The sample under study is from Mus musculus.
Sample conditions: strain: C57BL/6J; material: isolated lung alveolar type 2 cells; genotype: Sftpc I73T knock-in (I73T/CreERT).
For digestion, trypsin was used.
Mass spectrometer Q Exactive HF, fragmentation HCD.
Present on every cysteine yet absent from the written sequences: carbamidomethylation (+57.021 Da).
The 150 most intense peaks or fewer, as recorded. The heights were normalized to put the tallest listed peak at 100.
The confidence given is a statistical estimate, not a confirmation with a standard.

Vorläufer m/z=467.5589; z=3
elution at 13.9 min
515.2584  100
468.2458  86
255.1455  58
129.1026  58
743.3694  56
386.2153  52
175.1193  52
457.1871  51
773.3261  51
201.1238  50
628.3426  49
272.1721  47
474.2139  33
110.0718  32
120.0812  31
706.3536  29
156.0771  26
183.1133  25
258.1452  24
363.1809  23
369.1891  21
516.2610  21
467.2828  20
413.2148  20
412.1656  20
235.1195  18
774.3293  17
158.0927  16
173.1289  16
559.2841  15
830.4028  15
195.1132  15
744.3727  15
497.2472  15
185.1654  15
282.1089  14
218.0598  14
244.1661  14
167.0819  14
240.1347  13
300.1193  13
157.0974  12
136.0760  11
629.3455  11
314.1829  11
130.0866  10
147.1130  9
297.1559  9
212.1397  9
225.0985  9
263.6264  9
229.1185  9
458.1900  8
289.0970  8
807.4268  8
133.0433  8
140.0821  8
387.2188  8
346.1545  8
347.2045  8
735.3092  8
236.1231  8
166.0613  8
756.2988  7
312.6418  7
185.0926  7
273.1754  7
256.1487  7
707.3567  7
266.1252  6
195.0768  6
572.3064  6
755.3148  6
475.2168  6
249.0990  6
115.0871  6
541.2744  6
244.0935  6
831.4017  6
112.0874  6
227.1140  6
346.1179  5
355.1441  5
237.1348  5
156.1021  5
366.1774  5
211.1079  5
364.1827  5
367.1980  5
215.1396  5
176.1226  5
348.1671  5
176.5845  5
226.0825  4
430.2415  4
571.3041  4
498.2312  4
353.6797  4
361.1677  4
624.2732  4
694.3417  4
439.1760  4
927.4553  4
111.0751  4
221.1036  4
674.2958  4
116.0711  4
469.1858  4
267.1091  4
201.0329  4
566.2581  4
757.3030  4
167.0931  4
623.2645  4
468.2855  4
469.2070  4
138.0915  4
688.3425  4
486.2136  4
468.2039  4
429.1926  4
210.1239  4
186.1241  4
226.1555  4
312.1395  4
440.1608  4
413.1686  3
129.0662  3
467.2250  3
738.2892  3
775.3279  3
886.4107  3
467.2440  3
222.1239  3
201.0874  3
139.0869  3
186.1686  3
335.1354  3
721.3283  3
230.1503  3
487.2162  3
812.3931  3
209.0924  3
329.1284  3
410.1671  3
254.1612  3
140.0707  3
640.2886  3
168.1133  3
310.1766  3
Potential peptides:
#1 KGCQPSDIENPR (0.99)
PTMs: only the fixed ones; Calculated monoisotopic mass: 1399.6514 Da; Error: +2.5 ppm; Share of listed intensity explained: 53%; Bond coverage: 10 of 11; Protein's organism: Mus musculus; Measured neutral mass: 1399.655 Da
Marked peaks: y4 at 515.2584; y2-NH3 at 255.1455; y6 at 743.3694; y3 at 386.2153; y1 at 175.1193; b4-NH3 at 457.1871; b7 at 773.3261; internal-DI-CO at 201.1238; y5 at 628.3426; y2 at 272.1721; b4 at 474.2139; y6-H2O++ at 363.1809; y3-NH3 at 369.1891; y4 M+1 at 516.2610; b7 M+1 at 774.3293; y1-NH3 at 158.0927; y7 at 830.4028; y6 M+1 at 744.3727; y4-H2O at 497.2472; internal-PSD-H2O at 282.1089; internal-GC at 218.0598; internal-PS-H2O at 167.0819; internal-PSD at 300.1193; internal-PS-CO at 157.0974; y5 M+1 at 629.3455; internal-DI at 229.1185; b4-NH3 M+1 at 458.1900; internal-CQ at 289.0970; imm C(cam) at 133.0433; y3 M+1 at 387.2188; b3 at 346.1545; b7-NH3 at 756.2988; internal-PS at 185.0926; y2 M+1 at 273.1754; y2-NH3 M+1 at 256.1487; b7-H2O at 755.3148; b4 M+1 at 475.2168; internal-EN at 244.0935; y7 M+1 at 831.4017; imm R-NH3 at 112.0874; internal-GCQ at 346.1179; y1 M+1 at 176.1226; internal-EN-H2O at 226.0825; y4-NH3 at 498.2312; y8 at 927.4553; b7-NH3 M+1 at 757.3030; b2 at 186.1241; b7 M+2 at 775.3279; b8 at 886.4107; y7-H2O at 812.3931; b3-NH3 at 329.1284; y2-H2O at 254.1612; b6-H2O at 640.2886; b2-H2O at 168.1133